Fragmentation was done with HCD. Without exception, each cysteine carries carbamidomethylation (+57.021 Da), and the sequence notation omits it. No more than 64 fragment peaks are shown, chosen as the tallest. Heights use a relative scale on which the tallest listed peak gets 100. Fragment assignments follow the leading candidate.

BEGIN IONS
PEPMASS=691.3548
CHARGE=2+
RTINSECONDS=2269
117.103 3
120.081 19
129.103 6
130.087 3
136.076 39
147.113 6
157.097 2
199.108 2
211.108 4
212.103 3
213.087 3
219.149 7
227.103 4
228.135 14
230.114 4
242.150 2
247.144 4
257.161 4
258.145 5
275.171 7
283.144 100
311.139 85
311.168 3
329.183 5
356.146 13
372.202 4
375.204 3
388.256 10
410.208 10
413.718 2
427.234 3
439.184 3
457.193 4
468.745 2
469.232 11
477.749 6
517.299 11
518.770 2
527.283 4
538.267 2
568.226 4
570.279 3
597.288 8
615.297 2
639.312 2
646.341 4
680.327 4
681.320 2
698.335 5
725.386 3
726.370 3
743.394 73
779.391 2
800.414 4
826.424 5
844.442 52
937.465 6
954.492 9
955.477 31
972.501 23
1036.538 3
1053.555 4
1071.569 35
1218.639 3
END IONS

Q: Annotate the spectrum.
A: 120.081 -> immonium F, 129.103 -> y1-18, 130.087 -> y1-17, 136.076 -> immonium Y, 147.113 -> y1, 199.108 -> int TP, 212.103 -> int QT-18, 219.149 -> int FV-28, 227.103 -> int PE, 228.135 -> int VQ, 230.114 -> int QT, 242.150 -> int LQ, 247.144 -> int FV, 257.161 -> y2-18, 258.145 -> y2-17, 275.171 -> y2, 283.144 -> a2, 311.139 -> b2, 329.183 -> int VQT, 356.146 -> int PEE, 372.202 -> y6^2, 375.204 -> int FVQ, 388.256 -> y3, 410.208 -> b3, 413.718 -> y7-18^2, 457.193 -> int TPEE, 469.232 -> int PEEL, 477.749 -> y8-18^2, 517.299 -> y4, 527.283 -> y9-18^2, 538.267 -> b4, 597.288 -> int PEELQ, 639.312 -> b5, 646.341 -> y5, 725.386 -> y6-18, 726.370 -> y6-17, 743.394 -> y6, 826.424 -> y7-18, 844.442 -> y7, 954.492 -> y8-18, 955.477 -> y8-17, 972.501 -> y8, 1053.555 -> y9-18, 1071.569 -> y9, 1218.639 -> y10

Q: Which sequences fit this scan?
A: YFVQTPEELQK
Probability: 99%
Also possible: none

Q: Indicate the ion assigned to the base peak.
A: It is a2 at m/z 283.144: the first 2 residues (YF), charge 1+, minus CO.

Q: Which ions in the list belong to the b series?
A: b2, b3, b4 and b5.